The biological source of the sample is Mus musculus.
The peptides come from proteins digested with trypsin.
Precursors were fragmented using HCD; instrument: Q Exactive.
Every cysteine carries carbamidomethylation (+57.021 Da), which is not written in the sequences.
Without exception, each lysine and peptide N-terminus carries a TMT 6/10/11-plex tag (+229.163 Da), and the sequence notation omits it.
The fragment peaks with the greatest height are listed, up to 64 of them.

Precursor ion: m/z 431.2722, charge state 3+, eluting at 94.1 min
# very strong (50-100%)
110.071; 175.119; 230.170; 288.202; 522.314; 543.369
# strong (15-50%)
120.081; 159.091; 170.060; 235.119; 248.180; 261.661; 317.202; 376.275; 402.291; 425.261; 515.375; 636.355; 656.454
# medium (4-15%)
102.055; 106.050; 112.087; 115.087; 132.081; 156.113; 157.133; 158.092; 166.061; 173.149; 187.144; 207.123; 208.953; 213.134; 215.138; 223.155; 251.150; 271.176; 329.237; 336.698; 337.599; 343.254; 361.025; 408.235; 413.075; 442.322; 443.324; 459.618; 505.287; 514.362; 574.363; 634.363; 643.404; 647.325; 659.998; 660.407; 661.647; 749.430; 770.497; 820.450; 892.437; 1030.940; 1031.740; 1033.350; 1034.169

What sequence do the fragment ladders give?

The uncharged mass of the precursor at m/z 431.2722 (3+) is 1290.795 Da.

For the y series, read from the C-terminus and start from water plus a proton (19.018):
y1 175.119: +156.101 = R
y2 288.202: +113.083 = L/I
y3 425.261: +137.059 = H
y4 522.314: +97.053 = P
y5 636.355: +114.041 = N
From the last y ion to the intact peptide (MH+): 655.45 = a stretch that the mass alone does not identify

b-ion ladder, read starting at the N-terminus, from a single proton (1.007):
b1 317.202: +316.195 = S with the terminal +229.16
b3 543.369: +226.167 = possibly L/I + L/I
b4 656.454: +113.085 = L/I
b5 770.497: +114.043 = N

These singly charged ions give only part of the sequence: S[gap 226.167]LNPHLR. Each L may be isoleucine.

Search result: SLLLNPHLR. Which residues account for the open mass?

LL weighs 226.168, for the gap of 226.167.
Total: 1290.797 Da calculated, 1290.795 Da from the precursor.

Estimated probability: 99%
Fragment annotation:
m/z 110.071: H immonium
m/z 112.087: R-NH3 immonium
m/z 158.092: y(1)-NH3
m/z 175.119: y(1)
m/z 207.123: internal PH-CO
m/z 213.134: y(3)(2+)
m/z 223.155: internal HL-CO
m/z 230.170: intact tag
m/z 235.119: internal PH
m/z 251.150: internal HL
m/z 261.661: y(4)(2+)
m/z 271.176: y(2)-NH3
m/z 288.202: y(2)
m/z 317.202: b(1)
m/z 402.291: a(2)
m/z 408.235: y(3)-NH3
m/z 425.261: y(3)
m/z 505.287: y(4)-NH3
m/z 515.375: a(3)
m/z 522.314: y(4)
m/z 543.369: b(3)
m/z 636.355: y(5)
m/z 656.454: b(4)
m/z 770.497: b(5)